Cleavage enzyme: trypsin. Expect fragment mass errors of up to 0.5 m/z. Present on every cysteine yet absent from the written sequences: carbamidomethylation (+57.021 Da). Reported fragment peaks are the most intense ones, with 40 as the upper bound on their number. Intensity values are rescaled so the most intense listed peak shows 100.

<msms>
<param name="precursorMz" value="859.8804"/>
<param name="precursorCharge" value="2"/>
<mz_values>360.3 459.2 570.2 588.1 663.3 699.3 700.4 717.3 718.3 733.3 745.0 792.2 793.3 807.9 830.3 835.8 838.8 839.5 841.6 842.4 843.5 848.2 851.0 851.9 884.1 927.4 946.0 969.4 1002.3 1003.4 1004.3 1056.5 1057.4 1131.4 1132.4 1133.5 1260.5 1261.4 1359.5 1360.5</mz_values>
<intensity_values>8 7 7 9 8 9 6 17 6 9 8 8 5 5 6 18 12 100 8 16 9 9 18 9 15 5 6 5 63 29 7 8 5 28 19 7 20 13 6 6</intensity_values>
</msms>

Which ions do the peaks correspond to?
y5 (663.3), y6 (792.2), y8 (1002.3), y9 (1131.4), y10 (1260.5), y11 (1359.5), y12^2+ (745.0), b3 (360.3), b4 (459.2), b5 (588.1), b6 (717.3), b8 (927.4), b9 (1056.5), b5-H2O (570.2), b6-H2O (699.3), prec-H2O^2+ (851.0), b6 isotope (718.3), y6 isotope (793.3), y8 isotope (1003.4), b9 isotope (1057.4), y9 isotope (1132.4), y10 isotope (1261.4), y11 isotope (1360.5)

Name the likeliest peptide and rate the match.
TEEVEEPLEEEEEK
Probability correct: 99%

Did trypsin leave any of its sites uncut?
Zero.